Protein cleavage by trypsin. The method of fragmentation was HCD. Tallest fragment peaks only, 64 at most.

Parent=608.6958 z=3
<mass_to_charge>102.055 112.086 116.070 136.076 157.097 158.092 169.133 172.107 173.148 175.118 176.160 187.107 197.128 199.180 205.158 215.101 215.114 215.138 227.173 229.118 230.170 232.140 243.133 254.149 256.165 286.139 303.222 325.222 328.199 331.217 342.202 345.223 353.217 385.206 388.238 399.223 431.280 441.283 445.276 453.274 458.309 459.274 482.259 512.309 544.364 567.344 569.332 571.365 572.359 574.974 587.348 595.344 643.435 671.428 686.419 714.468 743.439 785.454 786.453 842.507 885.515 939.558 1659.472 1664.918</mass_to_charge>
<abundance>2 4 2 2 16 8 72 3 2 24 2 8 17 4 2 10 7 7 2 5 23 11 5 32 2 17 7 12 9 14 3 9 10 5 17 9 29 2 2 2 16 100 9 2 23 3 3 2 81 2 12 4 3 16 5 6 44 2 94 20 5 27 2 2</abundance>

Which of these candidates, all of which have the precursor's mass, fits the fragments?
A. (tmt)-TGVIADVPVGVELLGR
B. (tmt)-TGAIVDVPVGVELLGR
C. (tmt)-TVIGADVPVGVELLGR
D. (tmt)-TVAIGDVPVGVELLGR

B
Matched b and y ions by option: 14 for A, 16 for B, 13 for C and 13 for D.

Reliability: 0.99
Fragment ions: E immonium (102.055), R-NH3 immonium (112.086), internal-VG (157.097), y(1)-NH3 (158.092), internal-VP-CO (169.133), y(1) (175.118), internal-VD-CO (187.107), internal-VP (197.128), internal-LL-CO (199.180), internal-VD (215.101), y(2)-NH3 (215.114), internal-EL-CO (215.138), internal-LL (227.173), internal-VE (229.118), cleaved tag (230.170), y(2) (232.140), internal-EL (243.133), internal-PVG (254.149), internal-VGV (256.165), internal-GVE (286.139), a(1) (303.222), y(3)-NH3 (328.199), b(1) (331.217), internal-VEL (342.202), y(3) (345.223), internal-VPVG (353.217), internal-VGVE (385.206), b(2) (388.238), internal-AIVD (399.223), a(3) (431.280), y(4) (458.309), b(3) (459.274), internal-PVGVE (482.259), a(4) (544.364), b(4) (572.359), y(5) (587.348), internal-PVGVEL (595.344), a(5) (643.435), b(5) (671.428), y(6) (686.419), y(7) (743.439), b(6) (786.453), y(8) (842.507), b(7) (885.515), y(9) (939.558)